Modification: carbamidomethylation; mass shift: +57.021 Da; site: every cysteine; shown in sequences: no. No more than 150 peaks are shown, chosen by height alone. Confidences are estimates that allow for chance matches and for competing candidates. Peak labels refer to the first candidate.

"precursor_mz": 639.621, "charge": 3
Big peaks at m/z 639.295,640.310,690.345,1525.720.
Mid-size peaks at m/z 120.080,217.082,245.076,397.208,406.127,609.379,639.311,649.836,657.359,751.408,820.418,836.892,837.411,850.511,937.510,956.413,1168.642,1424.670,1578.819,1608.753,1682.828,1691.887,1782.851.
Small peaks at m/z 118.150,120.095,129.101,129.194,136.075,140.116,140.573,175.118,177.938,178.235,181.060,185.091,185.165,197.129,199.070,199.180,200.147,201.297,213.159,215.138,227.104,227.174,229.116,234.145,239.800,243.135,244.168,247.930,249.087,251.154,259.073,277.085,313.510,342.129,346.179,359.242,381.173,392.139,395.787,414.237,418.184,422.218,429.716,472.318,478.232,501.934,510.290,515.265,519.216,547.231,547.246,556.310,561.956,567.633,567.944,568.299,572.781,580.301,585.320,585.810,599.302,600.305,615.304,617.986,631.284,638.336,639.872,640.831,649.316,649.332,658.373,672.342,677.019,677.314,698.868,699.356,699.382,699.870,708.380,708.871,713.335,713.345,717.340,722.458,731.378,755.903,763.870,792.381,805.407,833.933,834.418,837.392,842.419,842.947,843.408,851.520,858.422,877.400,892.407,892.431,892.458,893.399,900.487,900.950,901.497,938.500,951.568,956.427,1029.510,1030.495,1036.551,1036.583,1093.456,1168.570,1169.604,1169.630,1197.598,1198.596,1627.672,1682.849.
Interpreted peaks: [(381.173, "y3"), (478.232, "y4"), (615.304, "y5"), (956.413, "y8"), (1093.456, "y9"), (547.246, "y9++"), (677.314, "y11++"), (1424.670, "y12"), (1525.720, "y13"), (836.892, "y14++"), (245.076, "b2"), (392.139, "b3"), (129.101, "y1-H2O"), (414.237, "y4-CH4SO"), (892.407, "y15-H2O++"), (217.082, "a2"), (342.129, "int PED"), (120.080, "Imm-F"), (837.392, "y14++ isotope")]
Proposed peptides:
1. DEFTAFLHPEDHPSM[Oxidation]K 99%
PTMs: oxidation on M15; Intensity explained: 20%; Cleavages seen: 9 of 15; From protein: Reticulocalbin-3 (scf, Q9W0H8); Species: Drosophila melanogaster; Residues the ladder does not order: D1-E2, F6-L7, P9-D11, S14-K16

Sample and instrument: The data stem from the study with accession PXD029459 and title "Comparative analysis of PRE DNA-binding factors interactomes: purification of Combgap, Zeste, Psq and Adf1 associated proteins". The material is from Drosophila melanogaster. Affinity purification coupled to mass spectrometry was used to identify proteins associated with four Polycomb Response Element DNA-binding factors (Combgap, Psq, Zeste and Adf1) in Drosophila. Nuclear extracts from S2 cells were immunoprecipitated with polyclonal antibodies against each factor or with non-immune rabbit IgG as a control, each in triplicate. Sample conditions: strain: S2 cells; material: nuclear extract; extract: immunoprecipitation eluate. Digestion protease: trypsin. The mass spectrometer used for acquisition was Orbitrap Fusion Lumos.